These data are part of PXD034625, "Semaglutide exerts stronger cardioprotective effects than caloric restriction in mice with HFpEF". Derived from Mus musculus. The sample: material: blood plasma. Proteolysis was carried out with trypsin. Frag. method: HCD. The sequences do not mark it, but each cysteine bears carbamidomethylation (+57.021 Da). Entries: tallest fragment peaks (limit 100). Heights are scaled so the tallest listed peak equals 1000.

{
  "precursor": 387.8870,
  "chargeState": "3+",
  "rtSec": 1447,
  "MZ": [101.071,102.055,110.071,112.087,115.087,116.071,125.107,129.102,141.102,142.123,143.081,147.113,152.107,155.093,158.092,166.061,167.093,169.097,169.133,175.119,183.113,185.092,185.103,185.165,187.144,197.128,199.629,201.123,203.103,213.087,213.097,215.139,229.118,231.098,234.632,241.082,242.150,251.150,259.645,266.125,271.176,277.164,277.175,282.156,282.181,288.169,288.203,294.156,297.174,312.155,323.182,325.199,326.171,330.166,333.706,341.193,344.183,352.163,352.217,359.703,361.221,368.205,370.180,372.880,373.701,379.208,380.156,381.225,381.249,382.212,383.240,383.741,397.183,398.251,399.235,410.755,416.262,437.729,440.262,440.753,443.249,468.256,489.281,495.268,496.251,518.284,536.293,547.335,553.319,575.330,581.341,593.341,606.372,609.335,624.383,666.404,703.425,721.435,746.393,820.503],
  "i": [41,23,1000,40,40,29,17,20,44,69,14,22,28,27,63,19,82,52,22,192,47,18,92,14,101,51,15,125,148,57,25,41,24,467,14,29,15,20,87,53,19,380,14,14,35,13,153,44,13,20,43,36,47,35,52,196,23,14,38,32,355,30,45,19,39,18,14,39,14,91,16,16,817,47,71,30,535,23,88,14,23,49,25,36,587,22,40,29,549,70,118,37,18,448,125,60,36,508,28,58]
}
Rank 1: (fo)-RPDVLHQLR
Confidence: 0.80
Close rivals: nothing close
Observed mass: 1160.639 Da
Annotation: {"101.071": "Imm-Q", "110.071": "Imm-H", "112.087": "Imm-R-17", "158.092": "y1-17", "175.119": "y1", "185.092": "internal PD-28", "185.103": "b1", "213.087": "internal PD", "242.150": "internal QL", "251.150": "internal LH", "266.125": "internal HQ", "271.176": "y2-17", "277.164": "y4(2+)", "282.156": "b2", "288.203": "y2", "312.155": "internal PDV", "333.706": "y5(2+)", "373.701": "b6(2+)", "379.208": "internal LHQ", "380.156": "b3-17", "382.212": "precursor-17(3+)", "383.240": "y6(2+)", "397.183": "b3", "398.251": "y3-18", "399.235": "y3-17", "416.262": "y3", "437.729": "b7(2+)", "440.753": "y7(2+)", "468.256": "a4", "489.281": "y8(2+)", "496.251": "b4", "536.293": "y4-17", "553.319": "y4", "581.341": "a5", "609.335": "b5", "666.404": "y5", "746.393": "b6"}